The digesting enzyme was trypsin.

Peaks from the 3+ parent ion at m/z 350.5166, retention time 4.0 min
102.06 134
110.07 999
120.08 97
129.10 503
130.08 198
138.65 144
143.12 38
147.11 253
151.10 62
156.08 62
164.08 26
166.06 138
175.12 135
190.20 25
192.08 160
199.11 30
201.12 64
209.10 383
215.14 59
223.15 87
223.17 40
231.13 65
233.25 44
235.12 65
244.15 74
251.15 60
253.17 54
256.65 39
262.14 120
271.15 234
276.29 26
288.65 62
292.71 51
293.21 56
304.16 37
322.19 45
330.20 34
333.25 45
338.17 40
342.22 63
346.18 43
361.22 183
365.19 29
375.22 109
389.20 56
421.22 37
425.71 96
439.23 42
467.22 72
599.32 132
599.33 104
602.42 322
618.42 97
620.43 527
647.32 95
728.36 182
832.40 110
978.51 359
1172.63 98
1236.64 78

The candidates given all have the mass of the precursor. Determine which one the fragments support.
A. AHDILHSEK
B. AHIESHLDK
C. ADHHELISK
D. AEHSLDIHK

Answer: B, AHIESHLDK. Count the b and y ions that match: 4 for A, 10 for B, 2 for C and 3 for D.

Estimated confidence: 99%
Peak labels: y1+ 147.11 | y2+ 262.14 | y3+ 375.22 | y4++ 256.65 | y5+ 599.32 | y6+ 728.36 | y7++ 421.22 | y8+ 978.51 | b2+ 209.10 | b3+ 322.19 | y1-H2O+ 129.10 | y1-NH3+ 130.08 | int. HIES 467.22 | immonium H 110.07